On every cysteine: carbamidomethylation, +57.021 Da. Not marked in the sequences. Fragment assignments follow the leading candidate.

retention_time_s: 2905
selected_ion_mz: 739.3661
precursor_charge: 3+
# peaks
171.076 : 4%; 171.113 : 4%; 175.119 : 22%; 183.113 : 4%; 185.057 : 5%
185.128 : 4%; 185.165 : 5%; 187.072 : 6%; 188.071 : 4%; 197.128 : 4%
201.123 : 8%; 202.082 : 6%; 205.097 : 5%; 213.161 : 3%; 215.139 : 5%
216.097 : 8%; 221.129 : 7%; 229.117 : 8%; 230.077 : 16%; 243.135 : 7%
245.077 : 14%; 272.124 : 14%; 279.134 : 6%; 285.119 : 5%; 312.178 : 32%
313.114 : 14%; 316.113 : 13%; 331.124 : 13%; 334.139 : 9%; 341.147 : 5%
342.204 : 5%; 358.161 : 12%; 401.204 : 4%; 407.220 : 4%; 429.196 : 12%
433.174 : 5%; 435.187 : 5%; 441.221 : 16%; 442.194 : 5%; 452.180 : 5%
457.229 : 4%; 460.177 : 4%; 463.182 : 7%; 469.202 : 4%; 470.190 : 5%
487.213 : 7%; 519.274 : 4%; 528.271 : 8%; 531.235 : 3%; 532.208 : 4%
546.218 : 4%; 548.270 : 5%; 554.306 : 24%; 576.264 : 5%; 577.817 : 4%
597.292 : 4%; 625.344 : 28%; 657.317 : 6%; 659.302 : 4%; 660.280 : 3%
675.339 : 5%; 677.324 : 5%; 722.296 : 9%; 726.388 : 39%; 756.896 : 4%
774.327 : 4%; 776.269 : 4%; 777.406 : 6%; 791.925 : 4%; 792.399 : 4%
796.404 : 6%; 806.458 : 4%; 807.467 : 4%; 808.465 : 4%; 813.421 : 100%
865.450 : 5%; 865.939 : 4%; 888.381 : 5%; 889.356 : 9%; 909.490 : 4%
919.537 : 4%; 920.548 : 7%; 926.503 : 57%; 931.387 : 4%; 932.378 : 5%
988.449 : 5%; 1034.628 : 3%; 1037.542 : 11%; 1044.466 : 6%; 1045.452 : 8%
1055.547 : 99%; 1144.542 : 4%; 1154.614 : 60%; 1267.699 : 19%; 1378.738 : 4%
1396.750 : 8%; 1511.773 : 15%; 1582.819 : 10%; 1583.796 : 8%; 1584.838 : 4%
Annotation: y7 = 813.421, y9 = 1055.547, y10 = 1154.614, y8 = 926.503, y6 = 726.388, y2 = 312.178, y5 = 625.344, y4 = 554.306, y1 = 175.119, y11 = 1267.699, y3 = 441.221, int(DN) = 230.077, y13 = 1511.773, int(DE) = 245.077, int(DNT-H2O) = 313.114, b3 = 272.124, int(ADE) = 316.113, int(DNT) = 331.124, int(DEL) = 358.161, int(ADEL) = 429.196, y9-H2O = 1037.542, y14 = 1582.819, int(FAD) = 334.139, int(NT) = 216.097, b10-NH3 = 1045.452, int(LS) = 201.123, y9^2 = 528.271, y12 = 1396.750, int(VE) = 229.117, int(FADE) = 463.182, b5 = 487.213, int(EL) = 243.135, int(DN-CO) = 202.082, int(AD) = 187.072, b10-H2O = 1044.466, y7-NH3 = 796.404, int(TFAD) = 435.187, int(EL-CO) = 215.139, y15^2 = 865.450, b5-NH3 = 470.190, int(LV-CO) = 185.165, b9-NH3 = 932.378, int(ELV) = 342.204, int(DELV) = 457.229, y7^2 = 407.220, b5-H2O = 469.202, y8-NH3 = 909.490, y9-H2O^2 = 519.274, b9-H2O = 931.387, y10^2 = 577.817, int(AL) = 185.128, y12-H2O = 1378.738, int(LS-H2O) = 183.113, int(LV) = 213.161
Plausible peptides:
#1 GVDNTFADELVELSTALEHR [99%]
Mods: none
Formula: C95H150N26O35
Backbone bonds with an ion: 16 of 19
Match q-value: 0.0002
Precursor neutral mass: 2215.076 Da

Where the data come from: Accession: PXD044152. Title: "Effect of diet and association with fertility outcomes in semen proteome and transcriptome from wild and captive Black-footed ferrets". The material is from Mustela nigripes. The sample: material: semen (pooled by diet group); method: C18 nanoLC 60 min, Orbitrap Exploris 480, data-dependent acquisition. The protease used was trypsin.